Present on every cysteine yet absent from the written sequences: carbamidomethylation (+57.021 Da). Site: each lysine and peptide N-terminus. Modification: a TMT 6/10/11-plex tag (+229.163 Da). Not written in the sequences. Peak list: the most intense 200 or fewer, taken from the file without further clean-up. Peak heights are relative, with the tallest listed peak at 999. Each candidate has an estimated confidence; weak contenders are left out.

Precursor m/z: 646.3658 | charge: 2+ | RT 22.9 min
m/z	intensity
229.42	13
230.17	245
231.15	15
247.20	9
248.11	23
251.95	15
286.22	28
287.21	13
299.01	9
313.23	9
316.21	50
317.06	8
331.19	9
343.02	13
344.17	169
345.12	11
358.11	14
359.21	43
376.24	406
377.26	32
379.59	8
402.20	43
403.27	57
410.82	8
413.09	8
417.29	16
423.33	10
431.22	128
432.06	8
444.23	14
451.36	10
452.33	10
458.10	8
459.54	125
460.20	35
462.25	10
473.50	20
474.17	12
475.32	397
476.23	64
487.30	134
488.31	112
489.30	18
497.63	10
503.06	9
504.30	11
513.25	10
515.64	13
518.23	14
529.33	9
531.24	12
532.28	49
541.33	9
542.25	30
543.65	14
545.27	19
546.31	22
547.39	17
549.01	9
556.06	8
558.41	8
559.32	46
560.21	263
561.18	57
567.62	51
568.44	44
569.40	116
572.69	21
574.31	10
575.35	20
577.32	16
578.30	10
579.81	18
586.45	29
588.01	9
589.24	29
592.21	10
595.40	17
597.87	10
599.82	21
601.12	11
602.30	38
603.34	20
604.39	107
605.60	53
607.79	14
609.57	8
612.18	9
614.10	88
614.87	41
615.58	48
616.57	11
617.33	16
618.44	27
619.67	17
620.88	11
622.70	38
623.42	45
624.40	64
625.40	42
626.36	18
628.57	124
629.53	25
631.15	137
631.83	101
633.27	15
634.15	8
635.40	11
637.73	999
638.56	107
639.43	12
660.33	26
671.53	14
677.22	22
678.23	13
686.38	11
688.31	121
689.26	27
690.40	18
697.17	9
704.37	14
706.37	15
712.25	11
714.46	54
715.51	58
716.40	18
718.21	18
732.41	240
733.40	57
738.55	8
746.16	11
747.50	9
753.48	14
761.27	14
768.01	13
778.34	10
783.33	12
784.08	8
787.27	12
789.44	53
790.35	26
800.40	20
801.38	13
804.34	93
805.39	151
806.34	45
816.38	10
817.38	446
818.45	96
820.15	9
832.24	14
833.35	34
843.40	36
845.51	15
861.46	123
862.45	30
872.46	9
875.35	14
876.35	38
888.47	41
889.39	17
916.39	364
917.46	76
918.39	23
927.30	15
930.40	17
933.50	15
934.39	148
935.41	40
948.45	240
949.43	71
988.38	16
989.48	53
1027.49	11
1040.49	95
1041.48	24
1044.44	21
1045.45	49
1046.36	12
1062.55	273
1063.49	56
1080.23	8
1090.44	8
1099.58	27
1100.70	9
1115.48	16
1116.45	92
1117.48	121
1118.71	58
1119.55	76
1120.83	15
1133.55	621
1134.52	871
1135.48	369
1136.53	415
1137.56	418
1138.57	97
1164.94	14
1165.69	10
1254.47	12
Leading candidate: NSEQEVK (0.99)
Mods: only the fixed ones; Molecular formula: C49[13C]8H96N12[15N]2O19; Precursor error: -1.1 ppm; Share of listed intensity explained: 38%; Cleavages seen: 6 of 6; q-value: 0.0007; Protein match: Ral GTPase-activating protein subunit beta (Ralgapb, Q8BQZ4); Protein positions: 864-870; Species: Mus musculus
Assigned peaks: {"316.21": "a1", "344.17": "b1", "359.21": "y1-NH3", "376.24": "y1", "377.26": "y1 isotope", "403.27": "a2", "431.22": "b2", "432.06": "b2 isotope", "475.32": "y2", "476.23": "y2 isotope", "532.28": "a3", "542.25": "b3-H2O", "560.21": "b3", "561.18": "b3 isotope", "604.39": "y3", "637.73": "precursor-H2O++", "660.33": "a4", "688.31": "b4", "689.26": "b4 isotope", "714.46": "y4-H2O", "732.41": "y4", "733.40": "y4 isotope", "817.38": "b5", "818.45": "b5 isotope", "843.40": "y5-H2O", "861.46": "y5", "862.45": "y5 isotope", "888.47": "a6", "916.39": "b6", "917.46": "b6 isotope", "948.45": "y6", "949.43": "y6 isotope"}

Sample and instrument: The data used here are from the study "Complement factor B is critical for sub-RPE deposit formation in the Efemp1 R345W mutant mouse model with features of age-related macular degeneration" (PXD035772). Sample from Mus musculus. Protease for the digest: trypsin. Note that the data were acquired on Orbitrap Fusion Lumos with CID fragmentation. MS2 resolution: low (0.5 m/z tolerance).